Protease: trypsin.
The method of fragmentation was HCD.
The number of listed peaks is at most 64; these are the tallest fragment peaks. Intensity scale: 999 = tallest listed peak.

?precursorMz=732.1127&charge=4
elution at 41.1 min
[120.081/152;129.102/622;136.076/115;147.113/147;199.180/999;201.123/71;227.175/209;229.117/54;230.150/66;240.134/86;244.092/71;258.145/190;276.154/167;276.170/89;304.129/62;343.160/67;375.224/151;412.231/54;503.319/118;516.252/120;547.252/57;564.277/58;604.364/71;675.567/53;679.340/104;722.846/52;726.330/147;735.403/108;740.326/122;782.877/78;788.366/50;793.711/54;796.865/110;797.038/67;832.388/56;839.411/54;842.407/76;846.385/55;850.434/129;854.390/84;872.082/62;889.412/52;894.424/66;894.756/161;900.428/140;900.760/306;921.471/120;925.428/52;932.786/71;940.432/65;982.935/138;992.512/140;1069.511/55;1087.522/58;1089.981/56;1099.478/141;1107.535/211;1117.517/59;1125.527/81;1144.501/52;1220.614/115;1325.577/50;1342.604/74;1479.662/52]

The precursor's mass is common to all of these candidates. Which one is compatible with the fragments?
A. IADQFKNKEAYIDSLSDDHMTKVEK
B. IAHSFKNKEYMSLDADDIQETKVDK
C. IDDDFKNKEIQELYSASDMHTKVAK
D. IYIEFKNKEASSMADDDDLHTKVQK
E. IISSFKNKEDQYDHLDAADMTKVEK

E
Matched b and y ions per candidate: 6 for A, 1 for B, 2 for C, 1 for D and 16 for E.

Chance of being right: 99%
Ion assignments:
ion	m/z
y1	147.113
y2	276.154
y3	375.224
y4	503.319
y5	604.364
y6	735.403
y7	850.434
y8	921.471
y9	992.512
y10	1107.535
y11	1220.614
y12++	679.340
y19++	1125.527
y21+++	842.407
y23+++	900.428
y23++++	675.567
b2	227.175
y1-H2O	129.102
y2-H2O	258.145
b19-NH3++	1087.522
a2	199.180
internal IS	201.123
internal LD	229.117
internal TK	230.150
internal DQ	244.092
internal FK	276.170
imm(F)	120.081
imm(Y)	136.076
y23+++ isotope	900.760